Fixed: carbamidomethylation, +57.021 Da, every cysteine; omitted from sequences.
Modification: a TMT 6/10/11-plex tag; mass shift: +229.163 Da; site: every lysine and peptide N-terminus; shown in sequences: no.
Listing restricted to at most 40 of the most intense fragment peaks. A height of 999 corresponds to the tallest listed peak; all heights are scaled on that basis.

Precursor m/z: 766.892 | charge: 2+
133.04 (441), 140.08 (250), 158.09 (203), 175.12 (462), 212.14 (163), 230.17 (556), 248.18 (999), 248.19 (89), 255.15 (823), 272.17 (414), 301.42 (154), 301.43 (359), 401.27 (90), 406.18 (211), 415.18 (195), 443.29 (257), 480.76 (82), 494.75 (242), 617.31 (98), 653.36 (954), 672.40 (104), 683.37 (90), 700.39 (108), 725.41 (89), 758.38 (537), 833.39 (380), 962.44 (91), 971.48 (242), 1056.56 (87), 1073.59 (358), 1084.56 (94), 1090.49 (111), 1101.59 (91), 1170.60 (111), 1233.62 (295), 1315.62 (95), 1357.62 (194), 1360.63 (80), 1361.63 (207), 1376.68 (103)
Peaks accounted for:
175.12,y1+
272.17,y2+
833.39,y8+
962.44,y9+
1090.49,y10+
443.29,b2+
700.39,b4+
494.75,b8++
1101.59,b9+
158.09,y1-NH3+
255.15,y2-NH3+
415.18,y3-NH3+
683.37,b4-NH3+
971.48,b8-NH3+
1084.56,b9-NH3+
672.40,a4+
1073.59,a9+
758.38,precursor-NH3++
133.04,immonium C(cam)
230.17,whole tag
Top candidate: GRQEGSGSLCPR
Estimated probability: 99%
Modifications: only the fixed ones | Chemical formula: C58[13C]4H106N21[15N]O21S | Bond coverage: 7 of 11 | From protein: Junctional cadherin 5-associated protein (Jcad, Q5DTX6)

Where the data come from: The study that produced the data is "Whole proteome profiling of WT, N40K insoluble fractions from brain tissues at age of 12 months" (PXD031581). The sample analysed here came from Mus musculus. The digesting enzyme was trypsin. Data were collected with HCD fragmentation on Q Exactive HF.